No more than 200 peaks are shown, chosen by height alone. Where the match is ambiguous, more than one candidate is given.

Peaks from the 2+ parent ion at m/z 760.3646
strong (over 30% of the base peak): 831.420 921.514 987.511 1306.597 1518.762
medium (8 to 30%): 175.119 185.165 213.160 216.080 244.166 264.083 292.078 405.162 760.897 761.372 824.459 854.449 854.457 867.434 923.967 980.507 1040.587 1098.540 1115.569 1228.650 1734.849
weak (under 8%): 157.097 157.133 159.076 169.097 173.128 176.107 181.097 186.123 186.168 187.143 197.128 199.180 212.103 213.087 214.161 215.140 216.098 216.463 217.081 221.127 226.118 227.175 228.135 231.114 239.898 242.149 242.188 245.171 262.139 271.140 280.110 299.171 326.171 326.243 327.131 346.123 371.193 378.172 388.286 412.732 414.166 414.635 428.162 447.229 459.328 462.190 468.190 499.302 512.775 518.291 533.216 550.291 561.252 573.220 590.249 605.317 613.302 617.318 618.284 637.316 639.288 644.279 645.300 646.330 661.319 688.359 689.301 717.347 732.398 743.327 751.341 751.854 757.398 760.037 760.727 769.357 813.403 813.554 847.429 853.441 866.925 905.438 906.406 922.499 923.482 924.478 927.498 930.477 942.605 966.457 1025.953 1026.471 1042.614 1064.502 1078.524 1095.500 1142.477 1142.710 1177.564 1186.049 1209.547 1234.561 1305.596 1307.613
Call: C(+57.02)MLQGVPTDTLER (confidence 0.99)
Modifications: carbamidomethylation on C1
Cleavages seen: 7 of 12
Protein match: Tudor domain-containing protein (NEMVEDRAFT_v1g245679, A7SJJ0)
Location: 2355-2367
Protein's organism: Nematostella vectensis
Precursor neutral mass: 1518.715 Da
Annotation: 175.119 y1 | 264.083 a2 | 292.078 b2 | 299.171 internal LQG | 405.162 b3 | 518.291 y4 | 533.216 b4 | 573.220 b5-NH3 | 590.249 b5 | 717.347 y6-NH3 | 751.854 p-NH3 2+ | 813.403 y7-H2O | 831.420 y7 | 930.477 y8 | 987.511 y9 | 1098.540 y10-NH3 | 1115.569 y10 | 1228.650 y11

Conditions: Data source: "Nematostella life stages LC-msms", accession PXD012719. In terms of species, the sample is from Nematostella vectensis. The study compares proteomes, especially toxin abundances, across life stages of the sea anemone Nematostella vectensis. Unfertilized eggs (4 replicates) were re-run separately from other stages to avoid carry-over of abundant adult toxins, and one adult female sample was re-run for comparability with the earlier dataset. The digest was prepared with trypsin. Acquisition instrument: Q Exactive. The software merged each recognised isotope cluster into one peak at charge 1.